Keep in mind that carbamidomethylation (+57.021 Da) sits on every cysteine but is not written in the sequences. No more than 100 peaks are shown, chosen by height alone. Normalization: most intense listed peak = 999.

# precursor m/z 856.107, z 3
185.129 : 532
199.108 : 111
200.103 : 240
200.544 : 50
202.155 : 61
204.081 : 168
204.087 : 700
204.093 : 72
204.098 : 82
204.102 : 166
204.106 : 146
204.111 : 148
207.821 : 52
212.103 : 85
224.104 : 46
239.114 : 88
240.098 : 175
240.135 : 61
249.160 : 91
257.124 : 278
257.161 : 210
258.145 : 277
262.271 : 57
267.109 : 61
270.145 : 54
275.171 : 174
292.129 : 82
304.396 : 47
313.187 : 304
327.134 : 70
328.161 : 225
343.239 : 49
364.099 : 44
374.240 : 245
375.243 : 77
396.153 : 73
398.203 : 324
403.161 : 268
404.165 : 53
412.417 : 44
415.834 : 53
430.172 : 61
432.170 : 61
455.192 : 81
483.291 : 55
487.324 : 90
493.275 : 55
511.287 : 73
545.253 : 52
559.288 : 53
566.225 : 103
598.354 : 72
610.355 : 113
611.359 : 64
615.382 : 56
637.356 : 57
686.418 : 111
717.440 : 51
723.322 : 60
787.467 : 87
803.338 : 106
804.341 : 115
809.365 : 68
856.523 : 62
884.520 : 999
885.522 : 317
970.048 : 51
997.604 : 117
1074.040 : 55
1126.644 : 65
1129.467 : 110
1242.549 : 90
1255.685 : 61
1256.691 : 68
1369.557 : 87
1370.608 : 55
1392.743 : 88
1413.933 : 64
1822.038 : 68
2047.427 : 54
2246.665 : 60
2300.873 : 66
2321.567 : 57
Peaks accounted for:
y2 +QK	275.171
y3 +V	374.240
y4 +L	487.324
y5 +Q	615.382
y6 +A	686.418
y7 +T	787.467
y8 +P	884.520
y9 +I	997.604
y10 +E	1126.644
y11 +E	1255.685
y12 +H	1392.743
b2 +LA	185.129
b3 +Q	313.187
y2-H2O	257.161
y2-NH3	258.145
y5-NH3	598.354
int. PTA	270.145
int. AQQ	328.161
int. HEE	396.153
int. PTAQ	398.203
int. YHE	430.172
int. MYH	432.170
int. QYY	455.192
int. PTAQL	511.287
int. LMYH	545.253
int. PTAQLV	610.355
y3 M+1	375.243
int. PTAQLV M+1	611.359
y8 M+1	885.522
y11 M+1	1256.691
First choice: LAQQYYLMYHEEIPTAQLVQK
Confidence in the match: very high
Alternative assignments: none
Chemical formula: C118H180N28O34S | Monoisotopic mass: 2565.2937 Da | Matched intensity: 49% | Backbone bonds with an ion: 13 of 20 | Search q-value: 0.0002 | Measured neutral mass: 2565.299 Da | Stretches of unproven order: L1-A2, Q4-Y9, Q20-K21

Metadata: Peptides were generated by digestion with trypsin. Instrument = Q Exactive.